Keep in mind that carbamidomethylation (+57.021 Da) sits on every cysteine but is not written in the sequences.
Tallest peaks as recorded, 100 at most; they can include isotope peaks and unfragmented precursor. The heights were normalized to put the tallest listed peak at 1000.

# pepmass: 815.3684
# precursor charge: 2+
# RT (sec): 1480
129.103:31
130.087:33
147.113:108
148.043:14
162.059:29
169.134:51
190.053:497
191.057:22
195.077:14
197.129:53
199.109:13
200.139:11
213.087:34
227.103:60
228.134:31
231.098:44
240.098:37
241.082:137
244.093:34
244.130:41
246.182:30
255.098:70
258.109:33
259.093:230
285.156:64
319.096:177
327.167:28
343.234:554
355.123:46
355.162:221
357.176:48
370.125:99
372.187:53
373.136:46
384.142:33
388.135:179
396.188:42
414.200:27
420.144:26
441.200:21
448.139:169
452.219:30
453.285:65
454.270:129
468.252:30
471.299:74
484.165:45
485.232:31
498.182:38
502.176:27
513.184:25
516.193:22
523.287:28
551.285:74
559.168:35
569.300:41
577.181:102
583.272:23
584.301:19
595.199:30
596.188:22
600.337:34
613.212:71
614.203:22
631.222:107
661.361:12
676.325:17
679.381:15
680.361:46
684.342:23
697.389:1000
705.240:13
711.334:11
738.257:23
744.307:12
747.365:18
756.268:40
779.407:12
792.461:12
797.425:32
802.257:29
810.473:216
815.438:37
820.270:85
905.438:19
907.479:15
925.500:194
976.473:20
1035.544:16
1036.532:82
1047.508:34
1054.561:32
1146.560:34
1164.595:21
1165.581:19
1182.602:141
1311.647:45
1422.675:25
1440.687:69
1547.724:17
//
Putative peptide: [+42.0106]-M[+15.9949]EEEQDLPEQPVK
Posterior probability: 99%
Other candidates: none close
Mods: acetylation on the N-terminus and oxidation on M1
Elemental formula: C68H108N16O28S
Error: -1.1 ppm
Cleavages seen: 11 of 12
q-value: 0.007
Residues the ladder does not order: E9-Q10
Peak identities: [(147.113, "y1"), (246.182, "y2"), (343.234, "y3"), (600.337, "y5"), (697.389, "y6"), (810.473, "y7"), (925.500, "y8"), (1182.602, "y10"), (1311.647, "y11"), (1440.687, "y12"), (190.053, "b1"), (319.096, "b2"), (448.139, "b3"), (577.181, "b4"), (705.240, "b5"), (820.270, "b6"), (129.103, "y1-H2O"), (130.087, "y1-NH3"), (453.285, "y4-H2O"), (454.270, "y4-NH3"), (679.381, "y6-H2O"), (680.361, "y6-NH3"), (792.461, "y7-H2O"), (1035.544, "y9-H2O"), (1036.532, "y9-NH3"), (1164.595, "y10-H2O"), (1165.581, "y10-NH3"), (1422.675, "y12-H2O"), (255.098, "b2-CH4SO"), (384.142, "b3-CH4SO"), (513.184, "b4-CH4SO"), (559.168, "b4-H2O"), (756.268, "b6-CH4SO"), (802.257, "b6-H2O"), (162.059, "a1"), (420.144, "a3"), (169.134, "int PV-CO"), (197.129, "int PV"), (199.109, "int PE-CO"), (227.103, "int PE"), (231.098, "int EE-CO"), (240.098, "int EQ-H2O"), (241.082, "int EE-H2O"), (244.093, "int QD"), (258.109, "int EQ"), (259.093, "int EE"), (355.123, "int EQD-H2O"), (355.162, "int PEQ"), (357.176, "int QDL"), (370.125, "int EEE-H2O"), (373.136, "int EQD"), (388.135, "int EEE"), (502.176, "int EEQD"), (516.193, "int EEEQ"), (551.285, "int PEQPV"), (191.057, "b1 13C")]

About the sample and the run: HEK293T lysate in PTS buffer, TrypN digestion, SDB StageTip desalting; SCX HPLC (BioIEX) KCl gradient at pH 2.6, 1-min fractions; C18 nanoLC-MS/MS on Orbitrap Fusion Lumos, HCD top10. Recorded for this sample: run type: fraction series; organism: Homo sapiens; strain: HEK293T; material: cells; extract: TrypN digest, SCX salt gradient fractionation; fraction: SCX fraction 4. Digestion protease: trypsin. Data acquired on Orbitrap Fusion Lumos.